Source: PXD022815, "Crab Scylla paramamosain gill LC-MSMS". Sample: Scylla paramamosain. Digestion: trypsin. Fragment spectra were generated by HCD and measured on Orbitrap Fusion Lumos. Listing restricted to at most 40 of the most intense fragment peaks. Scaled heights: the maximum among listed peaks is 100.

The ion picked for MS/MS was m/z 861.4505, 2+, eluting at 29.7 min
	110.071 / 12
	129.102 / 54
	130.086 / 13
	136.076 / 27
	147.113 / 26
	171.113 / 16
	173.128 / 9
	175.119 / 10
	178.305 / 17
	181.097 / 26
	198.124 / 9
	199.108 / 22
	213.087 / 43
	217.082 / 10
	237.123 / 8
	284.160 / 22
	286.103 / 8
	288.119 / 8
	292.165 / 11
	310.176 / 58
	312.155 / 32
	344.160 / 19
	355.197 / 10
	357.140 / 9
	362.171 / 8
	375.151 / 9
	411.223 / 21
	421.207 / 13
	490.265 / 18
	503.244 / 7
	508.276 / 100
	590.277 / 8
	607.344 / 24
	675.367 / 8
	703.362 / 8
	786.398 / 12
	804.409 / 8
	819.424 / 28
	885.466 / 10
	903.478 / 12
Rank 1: KSSEASITVPDVPTYK 0.99
Molecular formula: C76H124N18O27
Precursor error: -1.1 ppm
Share of listed intensity explained: 79%
Bond coverage: 10 of 15
Precursor neutral mass: 1720.886 Da
Order not shown by the fragments: K1-A5, P10-D11
Marked peaks: 129.102 [y1-H2O], 130.086 [y1-NH3], 136.076 [immonium Y], 147.113 [y1], 198.124 [b2-H2O], 199.108 [b2-NH3], 213.087 [internal PD], 217.082 [internal SE], 288.119 [internal SEA], 292.165 [y2-H2O], 310.176 [y2], 312.155 [internal VPD], 344.160 [internal PTY-H2O], 362.171 [internal PTY], 375.151 [internal SSEA], 411.223 [y3], 490.265 [y4-H2O], 503.244 [b5], 508.276 [y4], 590.277 [b6], 607.344 [y5], 675.367 [a7], 703.362 [b7], 786.398 [b8-H2O], 804.409 [b8], 819.424 [y7], 885.466 [b9-H2O], 903.478 [b9]